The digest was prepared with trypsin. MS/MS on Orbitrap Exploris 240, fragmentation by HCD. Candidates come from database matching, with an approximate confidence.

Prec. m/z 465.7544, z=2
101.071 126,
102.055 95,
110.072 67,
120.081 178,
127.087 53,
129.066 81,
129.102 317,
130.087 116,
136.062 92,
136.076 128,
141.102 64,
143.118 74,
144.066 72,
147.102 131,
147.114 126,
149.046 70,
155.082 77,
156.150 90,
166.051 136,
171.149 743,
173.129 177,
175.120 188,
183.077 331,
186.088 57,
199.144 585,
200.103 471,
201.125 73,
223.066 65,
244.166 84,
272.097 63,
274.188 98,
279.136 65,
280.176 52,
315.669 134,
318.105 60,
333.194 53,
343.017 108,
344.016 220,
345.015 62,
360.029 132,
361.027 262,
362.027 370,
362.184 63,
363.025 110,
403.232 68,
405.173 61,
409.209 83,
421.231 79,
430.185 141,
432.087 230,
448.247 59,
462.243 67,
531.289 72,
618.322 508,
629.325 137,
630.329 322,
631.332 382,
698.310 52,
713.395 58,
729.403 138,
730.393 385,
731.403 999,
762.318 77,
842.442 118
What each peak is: 175.120 y_1, 274.188 y_2, 403.232 y_3, 531.289 y_4, 618.322 y_5, 731.403 y_6, 200.103 b_2, 713.395 y_6-H2O, 842.442 y_7-NH3, 421.231 y_7-H2O++, 183.077 b_2-NH3, 101.071 Imm-Q, 102.055 Imm-E
Sequence: AQLSQEVR
Est. probability: 99%
Formula: C38H67N13O14
Mass error: +1.3 ppm
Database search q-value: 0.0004